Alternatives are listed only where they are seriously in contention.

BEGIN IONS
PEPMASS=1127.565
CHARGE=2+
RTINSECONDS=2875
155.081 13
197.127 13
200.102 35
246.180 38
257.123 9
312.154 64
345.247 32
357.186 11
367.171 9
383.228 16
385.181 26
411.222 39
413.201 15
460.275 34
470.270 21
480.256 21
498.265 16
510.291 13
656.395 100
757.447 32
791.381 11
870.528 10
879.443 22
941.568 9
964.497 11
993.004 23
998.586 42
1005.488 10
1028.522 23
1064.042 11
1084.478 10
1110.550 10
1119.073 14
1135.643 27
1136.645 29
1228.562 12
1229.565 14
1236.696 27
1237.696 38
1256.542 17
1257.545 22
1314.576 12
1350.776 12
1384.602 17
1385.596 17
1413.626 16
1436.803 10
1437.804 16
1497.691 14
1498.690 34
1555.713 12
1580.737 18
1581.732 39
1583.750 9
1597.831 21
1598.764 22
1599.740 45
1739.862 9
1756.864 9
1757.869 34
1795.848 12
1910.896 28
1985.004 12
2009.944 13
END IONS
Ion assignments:
mz,ion
246.180,y2+ +VK
345.247,y3+ +V
460.275,y4+ +D
656.395,y6+ +PV
757.447,y7+ +T
870.528,y8+ +L
941.568,y9+ +A
998.586,y10+ +G
1135.643,y11+ +H
1236.696,y12+ +T
1436.803,y14+ +SI
1756.864,y16+ +C(cam)C(cam)
200.102,b3+ +GAA
385.181,b6+ +AGG
498.265,b7+ +I
1256.542,b13+
1384.602,b15+ +GA
1497.691,b16+ +L
367.171,b6-H2O+
480.256,b7-H2O+
1580.737,b17-H2O+
357.186,a6+
470.270,a7+
197.127,internal-PV
257.123,internal-AAGG
312.154,internal-PVD
383.228,internal-ALTP
411.222,internal-PVDV
413.201,internal-TPVD
510.291,internal-PVDVV
1136.645,y11+ 13C
1237.696,y12+ 13C
1257.545,b13+ 13C
1385.596,b15+ 13C
1437.804,y14+ 13C
Possible identities:
1) GAAAGGIC(cam)C(cam)SITHGALTPVDVVK (confidence 0.98)
PTMs: carbamidomethylation on C8 and carbamidomethylation on C9; Elemental formula: C95H160N28O31S2; Monoisotopic mass: 2253.1246 Da; Share of listed intensity explained: 63%; Bond coverage: 14 of 22; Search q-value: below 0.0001; From protein: Uncharacterized protein (PTTT1_LOCUS47325, A0A8J9T5D2); Position in protein: 26-48; Measured neutral mass: 2253.115 Da

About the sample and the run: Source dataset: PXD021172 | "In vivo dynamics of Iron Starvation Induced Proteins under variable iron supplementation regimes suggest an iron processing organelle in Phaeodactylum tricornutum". The origin of the sample is Phaeodactylum tricornutum. Recorded for this sample: material: cells. Digestion of the proteins employed trypsin. Spectra from Q Exactive Plus.